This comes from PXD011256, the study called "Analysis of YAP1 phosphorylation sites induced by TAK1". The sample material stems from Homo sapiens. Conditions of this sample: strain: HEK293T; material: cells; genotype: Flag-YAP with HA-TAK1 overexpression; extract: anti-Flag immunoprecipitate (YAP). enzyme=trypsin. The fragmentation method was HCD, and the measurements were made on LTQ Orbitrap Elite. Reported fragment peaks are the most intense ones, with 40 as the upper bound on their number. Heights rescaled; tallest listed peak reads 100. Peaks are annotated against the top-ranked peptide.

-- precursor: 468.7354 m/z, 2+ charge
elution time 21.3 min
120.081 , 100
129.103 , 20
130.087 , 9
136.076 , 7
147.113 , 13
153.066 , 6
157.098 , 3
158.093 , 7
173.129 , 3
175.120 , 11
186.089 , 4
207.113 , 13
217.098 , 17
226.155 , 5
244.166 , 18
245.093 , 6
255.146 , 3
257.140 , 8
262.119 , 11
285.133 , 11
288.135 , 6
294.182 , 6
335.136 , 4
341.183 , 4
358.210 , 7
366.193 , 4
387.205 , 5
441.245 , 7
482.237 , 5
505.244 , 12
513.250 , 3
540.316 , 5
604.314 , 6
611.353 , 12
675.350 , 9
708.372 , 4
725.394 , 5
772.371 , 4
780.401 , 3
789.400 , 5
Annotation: {"imm. F": 120.081, "y1-H2O+": 129.103, "y1-NH3+": 130.087, "y1+": 147.113, "internal NA-CO": 158.093, "internal NA": 186.089, "y2-H2O+": 226.155, "y2+": 244.166, "b2-NH3+": 245.093, "b2+": 262.119, "y3-NH3+": 341.183, "y3+": 358.210, "y4-CH4SO+": 441.245, "y4+": 505.244, "y5-CH4SO+": 540.316, "y5+": 604.314, "y6-CH4SO+": 611.353, "y6+": 675.350, "y7-CH4SO+": 725.394, "y7-NH3+": 772.371, "y7+": 789.400}
Best hit: FNAVM[Oxidation]NPK
Certainty: 99%
Mods: oxidation on M5; Chemical formula: C41H65N11O12S; Monoisotopic mass: 935.4535 Da; Error: +2.9 ppm; Matched intensity: 69%; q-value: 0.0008; Protein's organism: Homo sapiens; Precursor neutral mass: 935.456 Da; Stretches of unproven order: none